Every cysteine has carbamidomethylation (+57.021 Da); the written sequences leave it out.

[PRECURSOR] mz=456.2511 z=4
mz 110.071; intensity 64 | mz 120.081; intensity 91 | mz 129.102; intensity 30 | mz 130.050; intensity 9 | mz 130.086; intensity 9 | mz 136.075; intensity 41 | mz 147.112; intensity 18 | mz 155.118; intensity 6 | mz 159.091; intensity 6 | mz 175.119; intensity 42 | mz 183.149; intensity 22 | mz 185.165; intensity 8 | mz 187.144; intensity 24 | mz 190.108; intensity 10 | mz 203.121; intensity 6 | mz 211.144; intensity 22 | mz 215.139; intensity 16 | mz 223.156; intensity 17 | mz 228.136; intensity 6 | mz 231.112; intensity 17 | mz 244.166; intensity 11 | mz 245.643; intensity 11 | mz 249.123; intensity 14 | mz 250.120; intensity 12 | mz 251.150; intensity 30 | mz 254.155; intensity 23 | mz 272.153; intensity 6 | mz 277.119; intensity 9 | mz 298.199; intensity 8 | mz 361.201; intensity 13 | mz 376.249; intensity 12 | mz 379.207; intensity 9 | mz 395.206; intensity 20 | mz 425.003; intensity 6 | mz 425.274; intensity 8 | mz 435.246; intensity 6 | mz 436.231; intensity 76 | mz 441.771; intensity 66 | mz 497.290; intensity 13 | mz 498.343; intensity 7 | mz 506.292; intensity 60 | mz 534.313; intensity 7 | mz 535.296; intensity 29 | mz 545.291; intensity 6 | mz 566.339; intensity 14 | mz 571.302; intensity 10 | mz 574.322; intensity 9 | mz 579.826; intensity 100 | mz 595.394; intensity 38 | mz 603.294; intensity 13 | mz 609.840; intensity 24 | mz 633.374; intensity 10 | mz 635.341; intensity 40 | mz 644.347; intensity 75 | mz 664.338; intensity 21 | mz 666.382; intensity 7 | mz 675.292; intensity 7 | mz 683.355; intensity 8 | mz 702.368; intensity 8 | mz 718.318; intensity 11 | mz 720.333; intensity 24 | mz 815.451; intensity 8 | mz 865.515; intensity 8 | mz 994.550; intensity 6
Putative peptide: HLQGVEFEMRPPLLR, 99%
Modifications: none
Molecular formula: C82H132N24O21S
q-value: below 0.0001
Stretches of unproven order: H1-L2, P12-L14
Fragment matches:
mz 110.071; intensity 64; label immonium H | mz 120.081; intensity 91; label immonium F | mz 129.102; intensity 30; label none | mz 130.050; intensity 9; label none | mz 130.086; intensity 9; label none | mz 136.075; intensity 41; label none | mz 147.112; intensity 18; label none | mz 155.118; intensity 6; label none | mz 159.091; intensity 6; label none | mz 175.119; intensity 42; label y1 | mz 183.149; intensity 22; label int(PL-28) | mz 185.165; intensity 8; label none | mz 187.144; intensity 24; label none | mz 190.108; intensity 10; label b3^2+ | mz 203.121; intensity 6; label none | mz 211.144; intensity 22; label int(PL) | mz 215.139; intensity 16; label none | mz 223.156; intensity 17; label a2 | mz 228.136; intensity 6; label none | mz 231.112; intensity 17; label none | mz 244.166; intensity 11; label none | mz 245.643; intensity 11; label none | mz 249.123; intensity 14; label int(EF-28) | mz 250.120; intensity 12; label none | mz 251.150; intensity 30; label b2 | mz 254.155; intensity 23; label none | mz 272.153; intensity 6; label none | mz 277.119; intensity 9; label int(EF) | mz 298.199; intensity 8; label y5^2+ | mz 361.201; intensity 13; label b3-18 | mz 376.249; intensity 12; label y6^2+ | mz 379.207; intensity 9; label b3 | mz 395.206; intensity 20; label none | mz 425.003; intensity 6; label none | mz 425.274; intensity 8; label none | mz 435.246; intensity 6; label none | mz 436.231; intensity 76; label b4 | mz 441.771; intensity 66; label y7^2+ | mz 497.290; intensity 13; label y8-18^2+ | mz 498.343; intensity 7; label y4 | mz 506.292; intensity 60; label y8^2+ | mz 534.313; intensity 7; label none | mz 535.296; intensity 29; label b5 | mz 545.291; intensity 6; label none | mz 566.339; intensity 14; label none | mz 571.302; intensity 10; label none | mz 574.322; intensity 9; label none | mz 579.826; intensity 100; label y9^2+ | mz 595.394; intensity 38; label y5 | mz 603.294; intensity 13; label none | mz 609.840; intensity 24; label none | mz 633.374; intensity 10; label none | mz 635.341; intensity 40; label y10-18^2+ | mz 644.347; intensity 75; label y10^2+ | mz 664.338; intensity 21; label b6 | mz 666.382; intensity 7; label none | mz 675.292; intensity 7; label none | mz 683.355; intensity 8; label none | mz 702.368; intensity 8; label none | mz 718.318; intensity 11; label none | mz 720.333; intensity 24; label none | mz 815.451; intensity 8; label none | mz 865.515; intensity 8; label y7-17 | mz 994.550; intensity 6; label y8-17

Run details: Species listed for the study: Homo sapiens and Mus musculus. The sample: strain: C57BL/6; material: cerebellum; genotype: Sacs knockout; extract: whole tissue lysate (8 M urea); method: Orbitrap Exploris 480. Digestion enzyme: trypsin. Ion dissociation was performed by HCD.